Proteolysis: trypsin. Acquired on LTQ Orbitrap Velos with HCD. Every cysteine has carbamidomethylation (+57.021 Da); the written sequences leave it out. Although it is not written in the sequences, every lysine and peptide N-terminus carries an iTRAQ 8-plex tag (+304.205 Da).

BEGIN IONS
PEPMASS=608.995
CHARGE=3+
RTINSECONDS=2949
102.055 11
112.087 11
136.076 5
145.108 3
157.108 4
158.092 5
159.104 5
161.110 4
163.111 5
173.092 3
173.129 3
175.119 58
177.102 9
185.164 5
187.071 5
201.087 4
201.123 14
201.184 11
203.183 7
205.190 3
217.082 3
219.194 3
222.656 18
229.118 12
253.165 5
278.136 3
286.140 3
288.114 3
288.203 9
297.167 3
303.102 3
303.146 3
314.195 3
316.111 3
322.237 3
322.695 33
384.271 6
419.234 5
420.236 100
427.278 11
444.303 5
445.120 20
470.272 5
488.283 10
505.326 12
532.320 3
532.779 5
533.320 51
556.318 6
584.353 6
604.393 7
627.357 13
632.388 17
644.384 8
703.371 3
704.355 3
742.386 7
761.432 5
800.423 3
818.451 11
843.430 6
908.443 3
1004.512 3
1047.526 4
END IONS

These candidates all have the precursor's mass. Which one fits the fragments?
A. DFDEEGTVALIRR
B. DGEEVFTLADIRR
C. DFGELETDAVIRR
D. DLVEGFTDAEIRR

D; DLVEGFTDAEIRR. Matches (b and y ions) = 5 for A, 5 for B, 5 for C and 12 for D.

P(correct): 99%
Fragment annotation: y1 (175.119), y3 (444.303), y3++ (222.656), y5 (644.384), y5++ (322.695), y9++ (532.779), y12++ (703.371), b1 (420.236), b2 (533.320), b3 (632.388), b4 (761.432), b5 (818.451), y1-H2O (157.108), y1-NH3 (158.092), y2-NH3 (314.195), y3-NH3 (427.278), y4-NH3 (556.318), y5-NH3 (627.357), y6-NH3 (742.386), y7-NH3 (843.430), y9-NH3 (1047.526), a2 (505.326), a3 (604.393), int(AE-CO) (173.092), int(EG) (187.071), int(AE) (201.087), int(VE-CO) (201.123), int(TD) (217.082), int(VE) (229.118), int(VEG) (286.140), int(TDA) (288.114), int(DAE) (316.111), int(AEIR) (470.272), imm(E) (102.055), imm(R-NH3) (112.087)